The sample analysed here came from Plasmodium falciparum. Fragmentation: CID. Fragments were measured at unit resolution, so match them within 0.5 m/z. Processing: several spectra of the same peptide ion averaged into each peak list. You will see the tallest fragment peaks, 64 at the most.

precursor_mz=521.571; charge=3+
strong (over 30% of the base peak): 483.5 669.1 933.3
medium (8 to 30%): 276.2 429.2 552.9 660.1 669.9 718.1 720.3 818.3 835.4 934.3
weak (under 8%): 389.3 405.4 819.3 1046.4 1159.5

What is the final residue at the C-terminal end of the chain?
Lysine (K)

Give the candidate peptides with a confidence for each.
KYS[+79.9663]EDDDIIKEK
Match probability: 95%
Competing matches: none found

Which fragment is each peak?
y(2) 276.2 | y(9)(2+) 552.9 | b(11)-H3PO4(2+) 660.1 | y(11)-H3PO4(2+) 669.1 | y(11)(2+) 718.1 | b(6)-H3PO4 720.3 | b(6) 818.3 | b(6) isotope 819.3 | b(7)-H3PO4 835.4 | b(7) 933.3 | b(7) isotope 934.3 | b(8) 1046.4 | b(9) 1159.5

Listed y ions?
y2, y9 and y11.